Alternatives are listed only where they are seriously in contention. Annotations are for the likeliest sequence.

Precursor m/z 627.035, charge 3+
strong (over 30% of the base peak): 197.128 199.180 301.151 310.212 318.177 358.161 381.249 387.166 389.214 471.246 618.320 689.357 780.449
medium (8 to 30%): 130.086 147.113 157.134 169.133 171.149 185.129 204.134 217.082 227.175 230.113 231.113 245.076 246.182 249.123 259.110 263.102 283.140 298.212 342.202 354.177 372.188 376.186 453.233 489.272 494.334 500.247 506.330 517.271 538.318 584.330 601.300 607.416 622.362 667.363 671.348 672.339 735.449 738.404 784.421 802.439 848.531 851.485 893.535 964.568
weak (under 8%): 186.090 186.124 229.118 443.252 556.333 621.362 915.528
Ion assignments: 147.113: y1, 204.134: y2, 318.177: y3, 389.214: y4, 517.271: y5, 618.320: y6, 689.357: y7, 802.439: y8, 915.528: y9, 227.175: b2, 342.202: b3, 471.246: b4, 584.330: b5, 780.449: b7, 893.535: b8, 964.568: b9, 130.086: y1-NH3, 186.124: y2-H2O, 301.151: y3-NH3, 372.188: y4-NH3, 500.247: y5-NH3, 671.348: y7-H2O, 453.233: b4-H2O, 199.180: a2, 443.252: a4, 556.333: a5, 621.362: precursor-NH3 3+, 157.134: int. IA-CO, 169.133: int. PV-CO, 185.129: int. IA, 197.128: int. PV, 217.082: int. DE-CO, 229.118: int. ID, 230.113: int. TQ, 245.076: int. DE, 298.212: int. IAL, 310.212: int. IPV, 358.161: int. IDE, 381.249: int. PVIA, 494.334: int. PVIAL, 607.416: int. PVIALL
Peptide call: LIDEIPVIALLATQANGK (very high, 99%)
PTMs: none | Elemental formula: C85H147N21O26 | Calculated monoisotopic mass: 1878.0826 Da | Protein: 3-phosphoshikimate 1-carboxyvinyltransferase (aroA, A0A0B6AIK1) | Organism: Priestia megaterium | Order not fixed by the main ion series: P6-V7

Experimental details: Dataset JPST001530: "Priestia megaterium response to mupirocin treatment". The sample originates from Priestia megaterium NBRC 15308 = ATCC 14581. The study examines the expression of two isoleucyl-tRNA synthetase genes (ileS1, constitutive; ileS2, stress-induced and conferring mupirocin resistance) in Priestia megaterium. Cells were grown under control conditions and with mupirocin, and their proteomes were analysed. Experimental condition: strain: NBRC 15308 (ATCC 14581). Digestion enzyme: trypsin. Which instrument? Q Exactive.